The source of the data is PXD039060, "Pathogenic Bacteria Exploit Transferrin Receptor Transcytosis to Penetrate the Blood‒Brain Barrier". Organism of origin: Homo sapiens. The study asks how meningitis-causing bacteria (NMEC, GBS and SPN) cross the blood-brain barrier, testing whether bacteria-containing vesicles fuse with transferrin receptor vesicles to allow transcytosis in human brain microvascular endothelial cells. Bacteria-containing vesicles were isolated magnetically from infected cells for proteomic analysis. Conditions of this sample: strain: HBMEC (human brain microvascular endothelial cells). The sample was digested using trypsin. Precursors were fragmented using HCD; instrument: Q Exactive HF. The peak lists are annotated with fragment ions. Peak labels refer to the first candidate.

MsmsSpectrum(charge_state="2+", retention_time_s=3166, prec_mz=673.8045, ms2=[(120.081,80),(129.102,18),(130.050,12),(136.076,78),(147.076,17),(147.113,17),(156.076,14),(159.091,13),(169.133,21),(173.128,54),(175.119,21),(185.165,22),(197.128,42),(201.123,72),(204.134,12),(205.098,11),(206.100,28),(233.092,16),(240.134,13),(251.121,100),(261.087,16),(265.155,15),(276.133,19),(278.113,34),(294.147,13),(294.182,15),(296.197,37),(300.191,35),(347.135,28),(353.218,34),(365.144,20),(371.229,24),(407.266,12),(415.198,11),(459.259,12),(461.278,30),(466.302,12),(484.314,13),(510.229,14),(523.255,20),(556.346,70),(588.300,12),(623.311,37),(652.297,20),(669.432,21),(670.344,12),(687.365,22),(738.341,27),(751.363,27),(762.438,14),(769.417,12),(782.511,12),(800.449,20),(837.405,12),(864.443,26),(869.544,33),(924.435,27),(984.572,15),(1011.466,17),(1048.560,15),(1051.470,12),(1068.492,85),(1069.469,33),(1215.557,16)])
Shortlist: unknown